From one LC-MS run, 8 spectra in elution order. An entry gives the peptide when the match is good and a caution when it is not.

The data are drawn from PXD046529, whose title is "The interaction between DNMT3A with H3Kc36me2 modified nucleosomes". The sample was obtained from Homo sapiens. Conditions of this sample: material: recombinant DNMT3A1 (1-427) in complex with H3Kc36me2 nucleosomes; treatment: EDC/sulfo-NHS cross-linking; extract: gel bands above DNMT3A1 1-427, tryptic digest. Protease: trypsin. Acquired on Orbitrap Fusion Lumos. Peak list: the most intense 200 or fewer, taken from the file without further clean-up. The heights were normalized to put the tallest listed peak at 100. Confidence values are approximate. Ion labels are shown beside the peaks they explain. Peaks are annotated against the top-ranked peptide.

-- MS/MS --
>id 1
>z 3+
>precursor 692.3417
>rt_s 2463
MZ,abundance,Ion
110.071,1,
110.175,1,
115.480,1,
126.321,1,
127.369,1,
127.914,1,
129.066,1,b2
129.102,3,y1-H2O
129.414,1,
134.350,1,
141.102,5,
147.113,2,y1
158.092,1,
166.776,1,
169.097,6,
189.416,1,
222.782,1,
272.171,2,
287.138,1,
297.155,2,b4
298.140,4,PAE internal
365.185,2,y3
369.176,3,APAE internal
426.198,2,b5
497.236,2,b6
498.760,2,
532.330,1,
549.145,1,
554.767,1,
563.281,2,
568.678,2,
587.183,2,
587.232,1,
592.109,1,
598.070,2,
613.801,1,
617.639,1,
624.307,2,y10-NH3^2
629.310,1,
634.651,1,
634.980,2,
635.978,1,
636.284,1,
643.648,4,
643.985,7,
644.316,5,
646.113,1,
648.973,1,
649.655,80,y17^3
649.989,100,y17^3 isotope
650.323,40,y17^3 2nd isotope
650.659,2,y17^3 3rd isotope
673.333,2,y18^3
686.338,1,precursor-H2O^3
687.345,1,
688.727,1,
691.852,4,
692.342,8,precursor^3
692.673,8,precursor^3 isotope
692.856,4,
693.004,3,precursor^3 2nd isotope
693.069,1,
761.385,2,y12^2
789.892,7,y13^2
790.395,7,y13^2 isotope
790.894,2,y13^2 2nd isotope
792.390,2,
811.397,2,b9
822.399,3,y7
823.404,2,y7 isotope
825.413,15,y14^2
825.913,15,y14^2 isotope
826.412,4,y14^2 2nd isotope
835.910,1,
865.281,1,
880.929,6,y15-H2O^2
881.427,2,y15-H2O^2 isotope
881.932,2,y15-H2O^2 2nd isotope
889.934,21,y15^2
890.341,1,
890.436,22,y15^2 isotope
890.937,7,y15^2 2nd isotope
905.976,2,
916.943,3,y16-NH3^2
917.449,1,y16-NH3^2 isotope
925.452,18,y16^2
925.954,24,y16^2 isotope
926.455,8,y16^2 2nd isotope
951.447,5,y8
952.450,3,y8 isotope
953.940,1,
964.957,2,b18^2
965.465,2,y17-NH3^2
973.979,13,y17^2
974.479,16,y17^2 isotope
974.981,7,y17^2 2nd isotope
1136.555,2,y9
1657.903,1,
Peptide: GAPAEAGKEQK[+57.0215]ETNIESMK
Probability: 0.70

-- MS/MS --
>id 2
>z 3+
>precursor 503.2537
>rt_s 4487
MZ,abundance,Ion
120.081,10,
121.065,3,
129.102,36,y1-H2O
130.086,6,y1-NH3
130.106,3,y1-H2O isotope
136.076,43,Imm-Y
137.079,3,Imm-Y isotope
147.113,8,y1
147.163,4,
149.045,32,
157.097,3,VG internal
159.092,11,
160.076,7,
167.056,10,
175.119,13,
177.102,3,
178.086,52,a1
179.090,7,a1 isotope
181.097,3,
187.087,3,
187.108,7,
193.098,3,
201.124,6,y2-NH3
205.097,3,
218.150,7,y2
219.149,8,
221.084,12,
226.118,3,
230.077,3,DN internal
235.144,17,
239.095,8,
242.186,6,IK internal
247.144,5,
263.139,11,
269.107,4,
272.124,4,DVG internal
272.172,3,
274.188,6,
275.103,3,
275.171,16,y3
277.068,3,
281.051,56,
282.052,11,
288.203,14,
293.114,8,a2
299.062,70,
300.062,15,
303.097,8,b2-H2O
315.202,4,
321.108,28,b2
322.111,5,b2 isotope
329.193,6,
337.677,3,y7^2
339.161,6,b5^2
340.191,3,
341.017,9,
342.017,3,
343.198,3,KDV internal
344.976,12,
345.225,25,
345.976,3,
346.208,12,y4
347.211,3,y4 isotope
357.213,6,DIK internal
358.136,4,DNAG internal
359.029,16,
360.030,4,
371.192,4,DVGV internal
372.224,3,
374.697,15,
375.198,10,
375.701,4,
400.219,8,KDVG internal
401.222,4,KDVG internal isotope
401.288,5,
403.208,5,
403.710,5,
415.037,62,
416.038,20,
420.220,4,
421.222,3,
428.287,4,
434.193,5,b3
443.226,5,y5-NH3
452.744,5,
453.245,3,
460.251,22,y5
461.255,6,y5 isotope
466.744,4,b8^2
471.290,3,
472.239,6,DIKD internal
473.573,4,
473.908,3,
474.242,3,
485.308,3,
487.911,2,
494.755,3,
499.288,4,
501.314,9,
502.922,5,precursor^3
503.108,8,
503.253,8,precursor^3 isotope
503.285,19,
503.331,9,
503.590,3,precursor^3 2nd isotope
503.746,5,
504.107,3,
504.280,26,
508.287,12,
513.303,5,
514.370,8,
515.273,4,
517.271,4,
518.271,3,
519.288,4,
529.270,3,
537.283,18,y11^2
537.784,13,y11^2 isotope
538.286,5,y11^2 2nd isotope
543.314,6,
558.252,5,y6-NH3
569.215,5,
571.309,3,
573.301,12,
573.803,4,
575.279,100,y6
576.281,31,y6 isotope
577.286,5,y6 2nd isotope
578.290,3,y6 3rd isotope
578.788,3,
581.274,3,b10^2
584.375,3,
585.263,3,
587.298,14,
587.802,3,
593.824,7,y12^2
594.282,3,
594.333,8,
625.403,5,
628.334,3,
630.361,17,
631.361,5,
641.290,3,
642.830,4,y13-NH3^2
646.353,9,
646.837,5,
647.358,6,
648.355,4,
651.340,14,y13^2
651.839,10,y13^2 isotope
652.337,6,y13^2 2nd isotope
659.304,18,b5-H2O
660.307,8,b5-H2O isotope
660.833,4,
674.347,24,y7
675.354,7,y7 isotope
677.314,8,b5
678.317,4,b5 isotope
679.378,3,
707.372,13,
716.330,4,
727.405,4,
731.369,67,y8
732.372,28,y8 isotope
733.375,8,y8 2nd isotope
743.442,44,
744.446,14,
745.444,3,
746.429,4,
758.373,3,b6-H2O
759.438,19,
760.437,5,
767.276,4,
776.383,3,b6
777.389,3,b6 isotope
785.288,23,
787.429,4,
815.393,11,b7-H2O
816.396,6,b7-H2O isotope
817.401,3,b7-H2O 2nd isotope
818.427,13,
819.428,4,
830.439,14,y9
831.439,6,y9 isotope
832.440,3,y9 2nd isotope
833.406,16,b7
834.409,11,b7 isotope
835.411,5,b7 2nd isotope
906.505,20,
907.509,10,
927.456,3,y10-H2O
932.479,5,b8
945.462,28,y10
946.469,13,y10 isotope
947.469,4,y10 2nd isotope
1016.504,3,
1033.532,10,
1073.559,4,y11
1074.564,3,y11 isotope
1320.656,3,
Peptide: [+42.0106]-YDIKDVGVDNAGAK via the M+1 peak
Probability: 0.99
Share of listed intensity explained: 46%
Residues whose order the peaks leave open: none

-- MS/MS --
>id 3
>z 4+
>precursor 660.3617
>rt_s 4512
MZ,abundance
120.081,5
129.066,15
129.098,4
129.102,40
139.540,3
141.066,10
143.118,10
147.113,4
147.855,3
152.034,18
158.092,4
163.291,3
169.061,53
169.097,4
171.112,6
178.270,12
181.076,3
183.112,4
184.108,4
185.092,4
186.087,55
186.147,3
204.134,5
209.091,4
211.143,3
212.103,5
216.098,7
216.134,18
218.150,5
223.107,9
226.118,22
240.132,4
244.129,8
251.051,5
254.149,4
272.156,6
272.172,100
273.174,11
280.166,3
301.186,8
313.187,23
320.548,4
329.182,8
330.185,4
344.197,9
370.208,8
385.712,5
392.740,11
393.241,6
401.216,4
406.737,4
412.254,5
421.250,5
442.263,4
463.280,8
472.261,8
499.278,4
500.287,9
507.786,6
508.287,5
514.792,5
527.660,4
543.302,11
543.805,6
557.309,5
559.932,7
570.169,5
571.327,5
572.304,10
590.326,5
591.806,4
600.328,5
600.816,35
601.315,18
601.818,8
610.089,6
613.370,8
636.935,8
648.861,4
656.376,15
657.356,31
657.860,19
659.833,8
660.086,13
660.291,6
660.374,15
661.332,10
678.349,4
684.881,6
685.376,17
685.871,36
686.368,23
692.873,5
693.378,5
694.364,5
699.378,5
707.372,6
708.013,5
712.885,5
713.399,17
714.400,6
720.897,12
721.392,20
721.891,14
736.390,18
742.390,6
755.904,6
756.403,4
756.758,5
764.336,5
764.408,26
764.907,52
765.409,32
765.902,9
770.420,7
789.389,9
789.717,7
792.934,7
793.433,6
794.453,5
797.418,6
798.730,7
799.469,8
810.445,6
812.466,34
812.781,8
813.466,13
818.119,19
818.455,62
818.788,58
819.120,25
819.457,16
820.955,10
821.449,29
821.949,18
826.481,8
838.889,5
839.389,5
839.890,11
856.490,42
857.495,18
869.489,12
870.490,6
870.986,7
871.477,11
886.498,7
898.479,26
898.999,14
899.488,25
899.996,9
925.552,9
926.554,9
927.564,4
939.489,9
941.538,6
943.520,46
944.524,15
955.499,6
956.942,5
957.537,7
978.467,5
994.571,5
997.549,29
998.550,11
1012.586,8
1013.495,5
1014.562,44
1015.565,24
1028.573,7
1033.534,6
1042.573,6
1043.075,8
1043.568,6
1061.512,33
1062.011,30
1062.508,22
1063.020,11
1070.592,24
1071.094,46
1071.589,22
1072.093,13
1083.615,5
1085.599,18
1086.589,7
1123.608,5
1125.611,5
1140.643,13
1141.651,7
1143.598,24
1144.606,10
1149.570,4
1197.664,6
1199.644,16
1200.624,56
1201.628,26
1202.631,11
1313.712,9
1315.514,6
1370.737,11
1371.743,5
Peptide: no reliable match

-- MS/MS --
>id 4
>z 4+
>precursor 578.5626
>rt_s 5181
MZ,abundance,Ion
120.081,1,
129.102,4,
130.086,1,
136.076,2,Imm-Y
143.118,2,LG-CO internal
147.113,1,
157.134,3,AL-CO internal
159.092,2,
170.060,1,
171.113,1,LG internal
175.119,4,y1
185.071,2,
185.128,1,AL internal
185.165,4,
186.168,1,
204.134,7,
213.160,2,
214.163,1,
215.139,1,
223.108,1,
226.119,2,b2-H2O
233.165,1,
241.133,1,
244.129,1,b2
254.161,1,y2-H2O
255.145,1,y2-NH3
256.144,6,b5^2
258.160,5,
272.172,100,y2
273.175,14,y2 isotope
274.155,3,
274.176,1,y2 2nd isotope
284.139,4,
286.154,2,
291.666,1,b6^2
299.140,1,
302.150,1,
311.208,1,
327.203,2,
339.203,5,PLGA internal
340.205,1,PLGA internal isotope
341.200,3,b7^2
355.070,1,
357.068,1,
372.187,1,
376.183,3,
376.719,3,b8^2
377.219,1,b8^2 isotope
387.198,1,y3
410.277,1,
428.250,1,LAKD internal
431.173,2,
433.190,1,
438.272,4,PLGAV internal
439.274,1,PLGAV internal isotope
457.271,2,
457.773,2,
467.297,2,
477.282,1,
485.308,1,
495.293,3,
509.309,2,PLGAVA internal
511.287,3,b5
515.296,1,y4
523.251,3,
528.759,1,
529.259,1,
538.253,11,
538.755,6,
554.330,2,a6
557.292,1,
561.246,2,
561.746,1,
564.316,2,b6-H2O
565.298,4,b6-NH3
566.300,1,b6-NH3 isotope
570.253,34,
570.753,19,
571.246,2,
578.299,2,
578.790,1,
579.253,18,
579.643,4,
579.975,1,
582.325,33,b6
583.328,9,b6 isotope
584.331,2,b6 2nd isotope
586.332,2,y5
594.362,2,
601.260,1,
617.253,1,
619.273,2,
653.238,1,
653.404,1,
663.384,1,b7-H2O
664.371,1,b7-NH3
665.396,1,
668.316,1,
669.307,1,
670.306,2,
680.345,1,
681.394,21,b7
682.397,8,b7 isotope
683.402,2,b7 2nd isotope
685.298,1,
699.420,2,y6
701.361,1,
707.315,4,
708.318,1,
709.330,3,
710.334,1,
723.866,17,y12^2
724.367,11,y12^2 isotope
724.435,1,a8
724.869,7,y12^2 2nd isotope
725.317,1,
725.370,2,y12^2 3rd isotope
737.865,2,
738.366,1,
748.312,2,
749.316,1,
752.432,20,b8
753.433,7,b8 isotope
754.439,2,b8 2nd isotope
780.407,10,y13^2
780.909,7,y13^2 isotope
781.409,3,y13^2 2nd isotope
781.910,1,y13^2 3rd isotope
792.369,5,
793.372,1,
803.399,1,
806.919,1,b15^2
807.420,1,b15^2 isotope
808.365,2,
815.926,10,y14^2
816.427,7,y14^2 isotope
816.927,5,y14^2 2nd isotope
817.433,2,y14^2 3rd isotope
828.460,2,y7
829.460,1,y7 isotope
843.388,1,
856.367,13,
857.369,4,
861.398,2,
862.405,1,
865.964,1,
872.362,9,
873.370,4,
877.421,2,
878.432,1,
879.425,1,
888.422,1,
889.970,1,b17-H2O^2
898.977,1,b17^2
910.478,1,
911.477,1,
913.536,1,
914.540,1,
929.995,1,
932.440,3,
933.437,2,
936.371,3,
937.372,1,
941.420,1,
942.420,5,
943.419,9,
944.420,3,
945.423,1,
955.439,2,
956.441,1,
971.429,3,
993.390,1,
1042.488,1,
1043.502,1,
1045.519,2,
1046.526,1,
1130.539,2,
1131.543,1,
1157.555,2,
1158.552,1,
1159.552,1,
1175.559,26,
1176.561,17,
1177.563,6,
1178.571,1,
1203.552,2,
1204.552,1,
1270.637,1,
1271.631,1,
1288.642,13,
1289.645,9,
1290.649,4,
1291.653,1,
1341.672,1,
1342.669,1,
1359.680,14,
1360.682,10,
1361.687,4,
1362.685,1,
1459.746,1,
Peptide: DKPLGAVALKSYE[-18.0106]EELAKDPR
Probability: 0.30
Other contenders: DKPLGAVALKSYEE[-18.0106]ELAKDPR - 0.30; DKPLGAVALKS[-18.0106]YEEELAKDPR - 0.25

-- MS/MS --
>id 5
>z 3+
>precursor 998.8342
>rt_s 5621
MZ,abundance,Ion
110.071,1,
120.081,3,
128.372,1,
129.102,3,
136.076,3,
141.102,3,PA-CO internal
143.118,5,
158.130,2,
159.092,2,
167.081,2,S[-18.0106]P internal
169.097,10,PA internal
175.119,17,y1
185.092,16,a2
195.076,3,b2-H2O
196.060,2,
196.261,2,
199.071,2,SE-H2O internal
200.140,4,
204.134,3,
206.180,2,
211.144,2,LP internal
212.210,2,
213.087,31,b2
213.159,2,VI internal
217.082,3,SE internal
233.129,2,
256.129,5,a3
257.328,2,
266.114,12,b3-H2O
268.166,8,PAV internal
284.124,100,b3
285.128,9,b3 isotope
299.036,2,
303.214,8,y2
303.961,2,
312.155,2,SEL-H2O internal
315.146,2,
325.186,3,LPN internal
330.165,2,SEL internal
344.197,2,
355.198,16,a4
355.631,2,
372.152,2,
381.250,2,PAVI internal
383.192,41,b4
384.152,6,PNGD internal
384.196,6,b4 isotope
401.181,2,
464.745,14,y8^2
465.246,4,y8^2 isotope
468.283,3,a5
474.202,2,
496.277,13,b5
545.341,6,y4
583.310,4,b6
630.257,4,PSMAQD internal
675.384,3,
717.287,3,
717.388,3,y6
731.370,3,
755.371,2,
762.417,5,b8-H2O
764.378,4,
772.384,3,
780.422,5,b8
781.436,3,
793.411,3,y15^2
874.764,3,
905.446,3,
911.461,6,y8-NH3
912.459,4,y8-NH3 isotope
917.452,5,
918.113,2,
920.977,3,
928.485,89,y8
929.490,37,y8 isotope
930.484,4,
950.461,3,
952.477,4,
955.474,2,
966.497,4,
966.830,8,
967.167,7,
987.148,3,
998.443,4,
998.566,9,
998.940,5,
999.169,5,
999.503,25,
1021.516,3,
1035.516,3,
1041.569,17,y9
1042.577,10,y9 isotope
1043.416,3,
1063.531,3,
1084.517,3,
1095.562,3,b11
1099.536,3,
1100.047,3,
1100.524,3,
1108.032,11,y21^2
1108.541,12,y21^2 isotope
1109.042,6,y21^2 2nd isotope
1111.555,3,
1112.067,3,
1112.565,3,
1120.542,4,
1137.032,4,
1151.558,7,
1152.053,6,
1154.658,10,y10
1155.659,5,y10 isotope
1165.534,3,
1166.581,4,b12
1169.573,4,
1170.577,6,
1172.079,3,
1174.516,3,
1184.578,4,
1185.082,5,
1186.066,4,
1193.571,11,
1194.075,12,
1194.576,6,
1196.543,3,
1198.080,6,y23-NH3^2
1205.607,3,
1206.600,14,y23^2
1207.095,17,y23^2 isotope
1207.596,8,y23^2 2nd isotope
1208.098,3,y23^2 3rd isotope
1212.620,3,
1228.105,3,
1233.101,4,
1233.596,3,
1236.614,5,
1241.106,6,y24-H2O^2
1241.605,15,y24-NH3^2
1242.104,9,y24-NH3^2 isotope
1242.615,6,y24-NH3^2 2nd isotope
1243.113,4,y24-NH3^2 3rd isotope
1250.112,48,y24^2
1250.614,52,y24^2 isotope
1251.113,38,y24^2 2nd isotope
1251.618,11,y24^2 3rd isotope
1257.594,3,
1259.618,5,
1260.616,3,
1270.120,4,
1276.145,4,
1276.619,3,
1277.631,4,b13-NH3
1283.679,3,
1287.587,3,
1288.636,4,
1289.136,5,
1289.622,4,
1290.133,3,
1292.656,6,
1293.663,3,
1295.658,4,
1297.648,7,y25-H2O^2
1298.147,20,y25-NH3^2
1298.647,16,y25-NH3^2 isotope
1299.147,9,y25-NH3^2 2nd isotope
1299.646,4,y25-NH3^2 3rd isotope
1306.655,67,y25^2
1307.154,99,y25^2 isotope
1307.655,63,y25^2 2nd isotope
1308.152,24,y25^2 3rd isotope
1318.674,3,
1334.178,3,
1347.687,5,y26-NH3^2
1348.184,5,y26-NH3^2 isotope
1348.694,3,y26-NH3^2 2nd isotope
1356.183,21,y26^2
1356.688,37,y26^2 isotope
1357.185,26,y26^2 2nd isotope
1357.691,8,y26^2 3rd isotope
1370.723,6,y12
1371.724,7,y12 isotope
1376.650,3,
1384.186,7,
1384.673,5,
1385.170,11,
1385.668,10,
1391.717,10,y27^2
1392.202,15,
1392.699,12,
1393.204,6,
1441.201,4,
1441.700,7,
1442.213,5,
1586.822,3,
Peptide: DPAVISKS[-18.0106]PSMAQDSGASELLPNGDLEKR
Probability: 0.30
Other contenders: DPAVIS[-18.0106]KSPSMAQDSGASELLPNGDLEKR - 0.15

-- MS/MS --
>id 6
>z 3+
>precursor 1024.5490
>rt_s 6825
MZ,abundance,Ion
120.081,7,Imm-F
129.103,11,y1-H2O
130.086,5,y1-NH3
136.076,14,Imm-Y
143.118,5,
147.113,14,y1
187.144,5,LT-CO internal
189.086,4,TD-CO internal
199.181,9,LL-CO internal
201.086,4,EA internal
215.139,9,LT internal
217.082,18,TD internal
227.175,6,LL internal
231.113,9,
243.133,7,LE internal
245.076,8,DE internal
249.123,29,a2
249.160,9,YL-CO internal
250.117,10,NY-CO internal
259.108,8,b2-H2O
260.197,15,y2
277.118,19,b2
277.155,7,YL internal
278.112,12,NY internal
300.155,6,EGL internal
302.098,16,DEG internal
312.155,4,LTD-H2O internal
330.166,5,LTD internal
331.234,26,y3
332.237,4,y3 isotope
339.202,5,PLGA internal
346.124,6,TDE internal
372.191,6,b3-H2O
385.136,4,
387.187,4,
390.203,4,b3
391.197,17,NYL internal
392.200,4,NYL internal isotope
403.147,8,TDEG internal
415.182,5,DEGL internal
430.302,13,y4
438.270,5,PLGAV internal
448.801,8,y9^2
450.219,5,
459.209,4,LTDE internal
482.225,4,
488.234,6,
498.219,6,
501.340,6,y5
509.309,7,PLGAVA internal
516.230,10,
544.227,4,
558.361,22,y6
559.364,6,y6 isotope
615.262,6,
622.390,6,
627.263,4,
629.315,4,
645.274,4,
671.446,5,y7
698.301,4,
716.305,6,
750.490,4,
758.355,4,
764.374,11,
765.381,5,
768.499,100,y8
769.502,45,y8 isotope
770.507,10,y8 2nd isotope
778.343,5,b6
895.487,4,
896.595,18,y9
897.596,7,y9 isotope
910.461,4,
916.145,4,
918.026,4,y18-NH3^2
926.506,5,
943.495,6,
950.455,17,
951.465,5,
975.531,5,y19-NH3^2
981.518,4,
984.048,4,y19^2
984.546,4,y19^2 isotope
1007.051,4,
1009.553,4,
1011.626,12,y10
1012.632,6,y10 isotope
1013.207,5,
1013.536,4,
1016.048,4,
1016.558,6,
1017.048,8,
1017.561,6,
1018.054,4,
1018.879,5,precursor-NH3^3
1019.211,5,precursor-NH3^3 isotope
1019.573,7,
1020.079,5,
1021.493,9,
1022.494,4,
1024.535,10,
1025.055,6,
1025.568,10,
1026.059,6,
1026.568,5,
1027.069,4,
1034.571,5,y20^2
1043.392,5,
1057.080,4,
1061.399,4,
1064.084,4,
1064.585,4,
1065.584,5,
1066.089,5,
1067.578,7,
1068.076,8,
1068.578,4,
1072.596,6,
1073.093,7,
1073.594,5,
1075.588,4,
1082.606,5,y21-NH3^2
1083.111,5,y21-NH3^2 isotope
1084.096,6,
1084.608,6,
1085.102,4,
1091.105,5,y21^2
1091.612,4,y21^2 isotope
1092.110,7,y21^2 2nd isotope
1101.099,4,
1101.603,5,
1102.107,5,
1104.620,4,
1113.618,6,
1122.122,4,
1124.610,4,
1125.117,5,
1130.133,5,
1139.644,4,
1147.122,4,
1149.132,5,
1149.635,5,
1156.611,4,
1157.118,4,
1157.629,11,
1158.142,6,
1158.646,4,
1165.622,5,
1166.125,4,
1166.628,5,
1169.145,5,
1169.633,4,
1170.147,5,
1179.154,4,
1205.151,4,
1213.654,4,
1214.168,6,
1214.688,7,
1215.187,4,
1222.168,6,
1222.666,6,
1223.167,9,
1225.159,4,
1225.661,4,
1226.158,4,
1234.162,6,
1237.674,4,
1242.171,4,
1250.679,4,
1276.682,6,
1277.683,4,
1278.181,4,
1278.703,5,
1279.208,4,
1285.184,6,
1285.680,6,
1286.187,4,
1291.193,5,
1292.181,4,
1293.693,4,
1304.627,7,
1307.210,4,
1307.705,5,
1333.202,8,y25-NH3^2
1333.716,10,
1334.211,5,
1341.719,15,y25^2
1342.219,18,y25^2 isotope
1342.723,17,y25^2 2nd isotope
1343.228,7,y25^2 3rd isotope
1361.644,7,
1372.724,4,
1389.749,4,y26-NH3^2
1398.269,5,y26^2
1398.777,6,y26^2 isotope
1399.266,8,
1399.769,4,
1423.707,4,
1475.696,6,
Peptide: EFLE[-18.0106]NYLLTDEGLEAVNKDKPLGAVALK
Probability: 0.75

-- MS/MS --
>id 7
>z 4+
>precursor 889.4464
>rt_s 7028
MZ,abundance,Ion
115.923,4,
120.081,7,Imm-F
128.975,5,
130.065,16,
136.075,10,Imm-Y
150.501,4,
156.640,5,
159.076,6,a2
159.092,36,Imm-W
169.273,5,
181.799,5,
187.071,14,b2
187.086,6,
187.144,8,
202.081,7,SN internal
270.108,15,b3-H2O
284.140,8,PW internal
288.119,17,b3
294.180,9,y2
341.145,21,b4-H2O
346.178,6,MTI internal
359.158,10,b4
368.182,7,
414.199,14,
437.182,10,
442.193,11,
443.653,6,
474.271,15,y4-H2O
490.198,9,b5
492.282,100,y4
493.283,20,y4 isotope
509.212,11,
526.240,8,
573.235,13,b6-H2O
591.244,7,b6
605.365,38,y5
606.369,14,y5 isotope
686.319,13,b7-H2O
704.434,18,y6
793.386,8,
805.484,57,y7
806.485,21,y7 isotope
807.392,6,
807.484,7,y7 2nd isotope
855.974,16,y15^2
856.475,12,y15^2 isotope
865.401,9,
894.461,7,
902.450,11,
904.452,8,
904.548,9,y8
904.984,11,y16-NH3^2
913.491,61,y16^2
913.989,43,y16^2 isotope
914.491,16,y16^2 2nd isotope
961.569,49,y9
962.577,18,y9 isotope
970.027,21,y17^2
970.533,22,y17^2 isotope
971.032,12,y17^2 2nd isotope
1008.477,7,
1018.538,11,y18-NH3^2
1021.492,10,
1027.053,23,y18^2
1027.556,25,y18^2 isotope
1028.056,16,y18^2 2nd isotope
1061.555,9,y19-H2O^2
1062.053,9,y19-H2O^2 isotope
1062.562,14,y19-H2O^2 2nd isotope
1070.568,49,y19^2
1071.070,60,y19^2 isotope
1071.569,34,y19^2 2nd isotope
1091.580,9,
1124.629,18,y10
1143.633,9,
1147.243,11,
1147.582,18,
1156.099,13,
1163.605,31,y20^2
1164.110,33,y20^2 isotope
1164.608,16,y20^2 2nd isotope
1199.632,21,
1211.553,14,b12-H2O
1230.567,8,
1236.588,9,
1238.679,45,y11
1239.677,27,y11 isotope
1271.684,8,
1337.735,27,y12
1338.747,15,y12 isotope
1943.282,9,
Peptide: GETAMTINGPWAWSNIDTSK[+57.0215]VNYGVTVLPTFK
Probability: 0.70

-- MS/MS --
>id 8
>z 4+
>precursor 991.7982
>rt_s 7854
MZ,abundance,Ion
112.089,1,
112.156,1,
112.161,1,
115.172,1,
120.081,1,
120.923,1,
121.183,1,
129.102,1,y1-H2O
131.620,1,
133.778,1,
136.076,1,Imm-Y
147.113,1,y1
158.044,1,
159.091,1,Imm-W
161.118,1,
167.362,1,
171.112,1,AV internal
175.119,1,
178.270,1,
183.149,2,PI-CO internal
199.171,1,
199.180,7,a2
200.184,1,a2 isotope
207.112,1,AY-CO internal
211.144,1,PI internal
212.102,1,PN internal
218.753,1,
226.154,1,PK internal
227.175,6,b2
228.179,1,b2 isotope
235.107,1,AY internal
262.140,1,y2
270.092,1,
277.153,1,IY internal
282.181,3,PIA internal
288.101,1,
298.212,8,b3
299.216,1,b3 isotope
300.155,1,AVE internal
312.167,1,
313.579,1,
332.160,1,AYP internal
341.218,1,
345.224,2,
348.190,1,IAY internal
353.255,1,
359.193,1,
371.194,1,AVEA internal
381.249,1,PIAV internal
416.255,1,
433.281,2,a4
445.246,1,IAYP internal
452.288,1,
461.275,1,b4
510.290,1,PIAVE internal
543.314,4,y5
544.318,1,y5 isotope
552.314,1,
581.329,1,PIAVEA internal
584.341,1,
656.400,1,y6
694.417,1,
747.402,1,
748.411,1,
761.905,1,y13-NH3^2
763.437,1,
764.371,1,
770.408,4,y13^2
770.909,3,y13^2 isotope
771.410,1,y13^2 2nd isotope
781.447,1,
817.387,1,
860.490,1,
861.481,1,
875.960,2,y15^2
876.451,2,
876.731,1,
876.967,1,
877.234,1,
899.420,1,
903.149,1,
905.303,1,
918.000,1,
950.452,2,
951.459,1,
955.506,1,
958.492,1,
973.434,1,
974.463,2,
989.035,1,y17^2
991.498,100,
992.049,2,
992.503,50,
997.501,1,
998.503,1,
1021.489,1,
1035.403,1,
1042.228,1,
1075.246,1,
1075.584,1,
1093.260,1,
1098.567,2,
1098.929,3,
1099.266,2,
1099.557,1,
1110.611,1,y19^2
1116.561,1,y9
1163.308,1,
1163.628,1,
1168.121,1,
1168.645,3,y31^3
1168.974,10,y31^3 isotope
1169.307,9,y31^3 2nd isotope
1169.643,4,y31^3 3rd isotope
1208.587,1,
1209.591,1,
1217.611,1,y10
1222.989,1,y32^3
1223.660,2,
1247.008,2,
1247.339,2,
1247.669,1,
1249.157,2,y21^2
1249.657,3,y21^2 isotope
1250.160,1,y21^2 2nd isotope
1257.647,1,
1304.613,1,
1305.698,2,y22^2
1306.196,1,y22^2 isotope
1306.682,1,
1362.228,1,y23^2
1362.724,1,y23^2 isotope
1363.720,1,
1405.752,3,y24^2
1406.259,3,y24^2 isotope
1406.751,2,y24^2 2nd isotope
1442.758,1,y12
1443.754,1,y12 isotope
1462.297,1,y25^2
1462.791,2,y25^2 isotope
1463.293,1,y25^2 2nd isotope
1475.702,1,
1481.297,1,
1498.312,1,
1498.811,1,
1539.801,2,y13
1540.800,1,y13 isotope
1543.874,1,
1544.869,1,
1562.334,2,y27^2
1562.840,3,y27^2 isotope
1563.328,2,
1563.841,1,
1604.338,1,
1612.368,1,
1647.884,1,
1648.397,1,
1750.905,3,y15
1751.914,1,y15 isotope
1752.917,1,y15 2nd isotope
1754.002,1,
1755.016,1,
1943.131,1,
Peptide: LIAYPIAVEALSLIYNKDLLPNPPKTW[+15.9949]EEIPALDK
Probability: 0.70